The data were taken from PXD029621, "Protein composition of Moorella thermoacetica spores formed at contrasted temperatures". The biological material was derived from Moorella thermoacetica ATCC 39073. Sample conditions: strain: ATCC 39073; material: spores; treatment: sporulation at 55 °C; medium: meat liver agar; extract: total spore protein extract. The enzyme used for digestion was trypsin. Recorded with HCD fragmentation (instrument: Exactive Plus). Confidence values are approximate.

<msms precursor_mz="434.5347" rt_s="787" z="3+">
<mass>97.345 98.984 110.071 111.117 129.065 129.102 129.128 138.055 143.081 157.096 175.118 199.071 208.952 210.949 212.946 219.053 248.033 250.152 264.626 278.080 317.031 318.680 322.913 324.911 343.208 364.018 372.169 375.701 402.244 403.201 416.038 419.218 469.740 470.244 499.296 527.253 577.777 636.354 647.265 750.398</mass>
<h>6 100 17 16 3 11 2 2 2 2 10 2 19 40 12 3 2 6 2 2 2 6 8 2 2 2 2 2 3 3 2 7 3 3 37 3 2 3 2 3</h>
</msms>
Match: M(+15.99)TDTSNHPNIR
Confidence: very strong, 99%
PTMs: oxidation on M1
Elemental formula: C51H84N18O20S
Precursor error: -0.6 ppm
Explained intensity: 30%
Bond coverage: 9 of 10
Neutral mass: 1300.582 Da
Labelled peaks:
* 175.118 = y1
* 402.244 = y3
* 499.296 = y4
* 250.152 = y4++
* 636.354 = y5
* 318.680 = y5++
* 750.398 = y6
* 375.701 = y6++
* 419.218 = y7++
* 469.740 = y8++
* 527.253 = y9++
* 577.777 = y10++
* 110.071 = imm H
* 470.244 = y8++ isotope